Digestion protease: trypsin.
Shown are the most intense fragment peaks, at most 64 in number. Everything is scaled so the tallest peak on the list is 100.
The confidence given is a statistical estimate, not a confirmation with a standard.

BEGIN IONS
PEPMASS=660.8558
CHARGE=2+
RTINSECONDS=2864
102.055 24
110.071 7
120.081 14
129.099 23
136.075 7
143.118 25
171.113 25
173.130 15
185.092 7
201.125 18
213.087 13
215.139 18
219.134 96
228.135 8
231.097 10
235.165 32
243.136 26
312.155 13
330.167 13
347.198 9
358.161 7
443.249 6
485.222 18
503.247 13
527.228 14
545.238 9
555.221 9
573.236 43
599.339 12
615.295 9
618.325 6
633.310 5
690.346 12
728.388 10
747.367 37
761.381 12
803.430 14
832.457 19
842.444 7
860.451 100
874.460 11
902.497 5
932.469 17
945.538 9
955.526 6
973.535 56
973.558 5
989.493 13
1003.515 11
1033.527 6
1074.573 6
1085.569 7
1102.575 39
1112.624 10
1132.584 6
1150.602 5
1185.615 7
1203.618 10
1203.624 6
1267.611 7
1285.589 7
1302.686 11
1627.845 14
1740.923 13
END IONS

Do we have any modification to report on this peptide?
None to report.

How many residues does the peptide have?
Length: 12 residues.

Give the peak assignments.
219.134 y2 +TV | 1150.602 y10 | 171.113 b2 +VA | 228.135 b3 +G | 618.325 b6 +FKD | 747.367 b7 +E | 860.451 b8 +I | 973.535 b9 +L | 1102.575 b10 +E | 1203.624 b11 +T | 201.125 y2-H2O | 330.167 y3-H2O | 443.249 y4-H2O | 1132.584 y10-H2O | 842.444 b8-H2O | 955.526 b9-H2O | 1185.615 b11-H2O | 143.118 a2 | 832.457 a8 | 945.538 a9 | 213.087 ET-H2O internal | 215.139 EI-CO internal | 231.097 ET internal | 243.136 EI internal | 358.161 DEI internal | 102.055 immonium E | 120.081 immonium F

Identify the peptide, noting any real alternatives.
VAGFKDEILETV
Est. probability: 99%
Lower-ranked matches: none in contention